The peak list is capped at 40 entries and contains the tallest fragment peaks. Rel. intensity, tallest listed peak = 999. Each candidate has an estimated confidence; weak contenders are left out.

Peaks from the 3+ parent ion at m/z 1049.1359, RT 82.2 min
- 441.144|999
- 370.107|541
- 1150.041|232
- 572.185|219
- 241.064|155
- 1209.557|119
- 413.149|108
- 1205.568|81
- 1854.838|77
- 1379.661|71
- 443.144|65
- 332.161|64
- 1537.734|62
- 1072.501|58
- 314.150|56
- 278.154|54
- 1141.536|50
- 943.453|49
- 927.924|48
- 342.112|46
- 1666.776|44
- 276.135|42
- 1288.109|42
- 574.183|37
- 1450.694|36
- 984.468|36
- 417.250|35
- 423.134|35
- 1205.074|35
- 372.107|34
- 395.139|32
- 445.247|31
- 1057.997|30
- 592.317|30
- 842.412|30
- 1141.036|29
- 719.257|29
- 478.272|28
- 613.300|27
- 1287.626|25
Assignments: 441.144 is b4, 370.107 is b3, 1150.041 is y21++, 572.185 is b5, 241.064 is b2, 1209.557 is y10, 413.149 is a4, 1205.568 is y22-NH3++, 1854.838 is y17, 1379.661 is y12, 332.161 is int(PSF), 1537.734 is y14, 1072.501 is y9, 314.150 is int(PSF-H2O), 278.154 is y2, 1141.536 is y21-NH3++, 943.453 is y8, 927.924 is y17++, 342.112 is a3, 1666.776 is y15, 276.135 is int(FQ), 1450.694 is y13, 984.468 is y18++, 423.134 is b4-H2O, 1205.074 is y22-H2O++, 445.247 is int(PSFL), 1057.997 is y19++, 592.317 is y5, 842.412 is y7, 1141.036 is y21-H2O++, 719.257 is b6, 478.272 is y4
Matches:
#1 C(+39.99)PEAMFQPSFLGMESAGIHETSYNSIMK | 75%

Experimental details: Proteins were subjected to digestion with trypsin. Fragmentation: HCD.